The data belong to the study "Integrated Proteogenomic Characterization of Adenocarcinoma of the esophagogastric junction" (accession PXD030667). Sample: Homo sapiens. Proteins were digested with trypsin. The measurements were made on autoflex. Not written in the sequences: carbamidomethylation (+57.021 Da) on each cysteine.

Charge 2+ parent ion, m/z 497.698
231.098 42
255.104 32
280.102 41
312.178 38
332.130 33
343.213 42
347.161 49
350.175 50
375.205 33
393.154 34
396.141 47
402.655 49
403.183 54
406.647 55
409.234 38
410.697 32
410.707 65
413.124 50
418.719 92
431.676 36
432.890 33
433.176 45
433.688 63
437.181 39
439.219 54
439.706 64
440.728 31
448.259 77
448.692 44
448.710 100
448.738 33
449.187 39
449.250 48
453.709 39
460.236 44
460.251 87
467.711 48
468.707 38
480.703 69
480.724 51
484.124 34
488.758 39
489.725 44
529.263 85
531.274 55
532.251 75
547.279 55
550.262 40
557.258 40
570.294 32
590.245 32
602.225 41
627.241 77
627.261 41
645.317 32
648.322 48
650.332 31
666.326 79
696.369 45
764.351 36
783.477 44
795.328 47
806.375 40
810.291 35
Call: ETHS(ph)IGRD (80%); else ET(ph)HSIGRD (15%)
The fragments leave the site open.
Protein match: Ester hydrolase C11orf54 (C11orf54, Q9H0W9); Species: Homo sapiens; Measured neutral mass: 993.381 Da
Assigned peaks (first sequence):
448.710: parent-H3PO4^2
460.251: y4
529.263: y5-H3PO4
666.326: y6-H3PO4
627.241: y5
347.161: y3
433.176: y7^2
231.098: b2
550.262: b5-H3PO4
437.181: b4-H3PO4